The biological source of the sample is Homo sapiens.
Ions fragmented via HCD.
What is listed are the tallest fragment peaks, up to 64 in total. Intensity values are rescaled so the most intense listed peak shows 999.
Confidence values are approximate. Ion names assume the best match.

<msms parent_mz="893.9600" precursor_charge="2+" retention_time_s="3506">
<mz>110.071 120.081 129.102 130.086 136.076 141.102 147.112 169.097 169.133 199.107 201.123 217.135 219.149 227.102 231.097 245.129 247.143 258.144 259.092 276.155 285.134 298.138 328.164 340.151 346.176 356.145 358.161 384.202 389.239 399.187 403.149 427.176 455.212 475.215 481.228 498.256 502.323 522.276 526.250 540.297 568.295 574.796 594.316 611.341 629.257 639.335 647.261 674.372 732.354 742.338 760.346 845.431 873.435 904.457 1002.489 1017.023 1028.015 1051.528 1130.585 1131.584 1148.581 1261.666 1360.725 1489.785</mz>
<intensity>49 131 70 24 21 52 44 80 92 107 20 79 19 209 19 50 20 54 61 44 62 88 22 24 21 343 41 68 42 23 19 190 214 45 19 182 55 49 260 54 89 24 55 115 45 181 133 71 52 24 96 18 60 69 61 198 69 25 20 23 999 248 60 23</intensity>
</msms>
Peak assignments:
m/z 120.081: imm(F)
m/z 129.102: y1-H2O+
m/z 130.086: y1-NH3+
m/z 141.102: a2+
m/z 147.112: y1+
m/z 169.097: b2+
m/z 199.107: internal PE-CO
m/z 217.135: internal PF-CO
m/z 227.102: internal PE
m/z 231.097: internal TE
m/z 245.129: internal PF
m/z 258.144: y2-H2O+
m/z 259.092: internal EE
m/z 276.155: y2+
m/z 298.138: b3+
m/z 328.164: internal PFT-H2O
m/z 340.151: internal EEV-H2O
m/z 346.176: internal PFT
m/z 356.145: internal PEE
m/z 358.161: internal EEV
m/z 389.239: y3+
m/z 455.212: internal PEEV
m/z 475.215: internal PFTE
m/z 498.256: a5+
m/z 502.323: y4+
m/z 526.250: b5+
m/z 568.295: internal PEEVL
m/z 574.796: y10++
m/z 611.341: a6+
m/z 639.335: b6+
m/z 647.261: internal PFTEGD
m/z 674.372: y6+
m/z 904.457: y8+
m/z 1051.528: y9+
m/z 1148.581: y10+
m/z 1261.666: y11+
m/z 1360.725: y12+
m/z 1489.785: y13+
Peptide: APEEVLPFTEGDILEK
Conf.: almost certain, 99%
Formula: C81H127N17O28
Calculated monoisotopic mass: 1785.9036 Da
Matched intensity: 76%
Observed mass: 1785.905 Da
Residues whose order the peaks leave open: A1-P2, T9-E10, G11-D12